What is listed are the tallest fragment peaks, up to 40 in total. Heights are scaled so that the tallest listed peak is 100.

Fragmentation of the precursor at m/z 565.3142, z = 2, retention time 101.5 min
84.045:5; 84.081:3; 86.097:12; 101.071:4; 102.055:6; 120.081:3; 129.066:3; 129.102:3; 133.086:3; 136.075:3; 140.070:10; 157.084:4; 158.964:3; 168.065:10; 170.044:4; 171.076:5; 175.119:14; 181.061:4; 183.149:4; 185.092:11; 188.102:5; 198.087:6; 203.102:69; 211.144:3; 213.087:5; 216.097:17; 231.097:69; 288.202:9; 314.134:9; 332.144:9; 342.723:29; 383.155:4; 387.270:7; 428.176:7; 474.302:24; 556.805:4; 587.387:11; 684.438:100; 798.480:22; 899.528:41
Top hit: TETNPLSVLR, probability 99%
Modified residues: none
Chemical formula: C48H84N14O17
Theoretical neutral mass: 1128.6139 Da
Precursor mass error: -0.0 ppm
Share of listed intensity explained: 87%
Backbone bonds with an ion: 8 of 9
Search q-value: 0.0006
Precursor neutral mass: 1128.614 Da
Order taken from the database: T1-E2
Peak annotations: 684.438: y6, 203.102: a2, 231.097: b2, 899.528: y8, 342.723: y6^2+, 474.302: y4, 798.480: y7, 216.097: TN internal, 175.119: y1, 86.097: imm L/I, 587.387: y5, 288.202: y2, 314.134: b3-H2O, 332.144: b3, 428.176: b4-H2O, 387.270: y3, 198.087: TN-H2O internal, 102.055: imm E, 213.087: b2-H2O, 84.045: imm E-H2O, 188.102: TN-CO internal, 183.149: PL-CO internal, 556.805: precursor-NH3^2+, 211.144: PL internal

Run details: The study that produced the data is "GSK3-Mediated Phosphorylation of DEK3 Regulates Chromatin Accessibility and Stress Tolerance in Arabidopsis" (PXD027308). Material from Arabidopsis thaliana was analysed. The sample: material: seedling nuclei; time: 10 days old; genotype: DEK3 T313D-GFP (phospho-mimic); treatment: GFP immunoprecipitation; extract: anti-GFP pull-down of cross-linked nuclear extract. Digested with trypsin. Spectra from Q Exactive, fragmentation method HCD.